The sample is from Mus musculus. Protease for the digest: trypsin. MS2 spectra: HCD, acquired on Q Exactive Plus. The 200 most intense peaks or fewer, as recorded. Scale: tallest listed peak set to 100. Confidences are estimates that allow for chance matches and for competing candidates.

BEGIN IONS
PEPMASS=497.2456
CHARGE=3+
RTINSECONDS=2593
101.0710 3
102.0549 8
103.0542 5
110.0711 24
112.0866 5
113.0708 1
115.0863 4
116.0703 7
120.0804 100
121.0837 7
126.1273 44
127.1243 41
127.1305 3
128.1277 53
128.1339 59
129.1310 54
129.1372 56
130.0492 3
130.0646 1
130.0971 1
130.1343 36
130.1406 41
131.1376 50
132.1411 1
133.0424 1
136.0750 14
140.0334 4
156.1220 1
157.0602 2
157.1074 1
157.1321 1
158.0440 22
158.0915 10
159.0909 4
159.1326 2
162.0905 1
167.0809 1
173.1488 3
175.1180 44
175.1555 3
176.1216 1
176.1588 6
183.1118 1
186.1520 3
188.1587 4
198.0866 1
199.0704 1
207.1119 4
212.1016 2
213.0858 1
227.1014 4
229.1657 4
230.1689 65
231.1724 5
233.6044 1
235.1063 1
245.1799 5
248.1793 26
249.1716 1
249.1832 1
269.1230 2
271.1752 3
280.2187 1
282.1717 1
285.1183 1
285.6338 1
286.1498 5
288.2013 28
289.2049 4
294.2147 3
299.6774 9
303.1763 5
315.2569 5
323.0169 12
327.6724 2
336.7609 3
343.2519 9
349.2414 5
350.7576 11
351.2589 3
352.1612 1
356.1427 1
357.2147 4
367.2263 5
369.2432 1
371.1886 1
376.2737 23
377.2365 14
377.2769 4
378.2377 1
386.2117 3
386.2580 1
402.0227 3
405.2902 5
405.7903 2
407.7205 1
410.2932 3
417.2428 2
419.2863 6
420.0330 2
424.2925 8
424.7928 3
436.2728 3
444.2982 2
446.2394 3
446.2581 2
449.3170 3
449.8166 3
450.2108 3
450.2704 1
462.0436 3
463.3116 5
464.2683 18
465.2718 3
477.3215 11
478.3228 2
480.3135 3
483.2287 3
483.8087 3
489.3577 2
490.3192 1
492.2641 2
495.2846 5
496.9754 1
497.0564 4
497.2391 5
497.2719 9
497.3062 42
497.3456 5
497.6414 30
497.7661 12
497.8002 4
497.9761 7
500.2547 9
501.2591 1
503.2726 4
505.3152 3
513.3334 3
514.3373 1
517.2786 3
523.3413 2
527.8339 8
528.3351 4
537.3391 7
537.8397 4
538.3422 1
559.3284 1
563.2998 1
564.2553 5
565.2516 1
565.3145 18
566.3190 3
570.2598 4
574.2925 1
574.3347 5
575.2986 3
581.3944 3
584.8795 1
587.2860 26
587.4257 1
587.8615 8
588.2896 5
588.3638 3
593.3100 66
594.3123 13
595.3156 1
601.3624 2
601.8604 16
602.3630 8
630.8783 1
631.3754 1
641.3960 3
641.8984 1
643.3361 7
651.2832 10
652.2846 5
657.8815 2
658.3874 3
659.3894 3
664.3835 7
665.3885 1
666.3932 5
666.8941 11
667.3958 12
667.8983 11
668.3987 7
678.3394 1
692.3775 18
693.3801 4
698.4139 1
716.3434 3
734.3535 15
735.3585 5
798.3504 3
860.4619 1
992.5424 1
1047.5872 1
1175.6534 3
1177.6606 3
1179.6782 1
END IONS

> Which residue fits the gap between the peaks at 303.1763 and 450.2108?
The difference is 147.0345, which corresponds to methionine (M) with oxidation, residue mass 147.0354.

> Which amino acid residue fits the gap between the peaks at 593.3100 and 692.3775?
The spacing comes out at 99.0675. That corresponds to valine (V), residue mass 99.0684.

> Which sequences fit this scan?
[+229.1629]-FSEVFSNM[+15.9949]QR
Match confidence: 99%

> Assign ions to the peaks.
101.0710 immonium Q, 102.0549 immonium E, 112.0866 immonium R-NH3, 120.0804 immonium F, 121.0837 immonium F isotope, 126.1273 reporter, 127.1243 reporter, 127.1305 reporter, 128.1277 reporter, 128.1339 reporter, 129.1310 reporter, 129.1372 reporter, 130.1343 reporter, 130.1406 reporter, 131.1376 reporter, 132.1411 reporter isotope, 157.1074 y1-H2O, 158.0915 y1-NH3, 175.1180 y1, 176.1216 y1 isotope, 230.1689 whole tag, 231.1724 whole tag isotope, 286.1498 y2-NH3, 303.1763 y2, 349.2414 a1, 377.2365 b1, 378.2377 b1 isotope, 386.2117 y3-CH4SO, 436.2728 a2, 446.2581 b2-H2O, 450.2108 y3, 464.2683 b2, 465.2718 b2 isotope, 500.2547 y4-CH4SO, 501.2591 y4-CH4SO isotope, 564.2553 y4, 565.3145 a3, 566.3190 a3 isotope, 575.2986 b3-H2O, 587.2860 y5-CH4SO, 588.2896 y5-CH4SO isotope, 593.3100 b3, 594.3123 b3 isotope, 595.3156 b3 2nd isotope, 651.2832 y5, 652.2846 y5 isotope, 664.3835 a4, 665.3885 a4 isotope, 692.3775 b4, 693.3801 b4 isotope, 734.3535 y6-CH4SO, 735.3585 y6-CH4SO isotope, 798.3504 y6

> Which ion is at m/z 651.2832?
At m/z 651.2832: y5, corresponding to the last 5 residues (SNMQR), charge 1+.

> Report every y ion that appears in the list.
y1, y2, y3, y4, y5 and y6.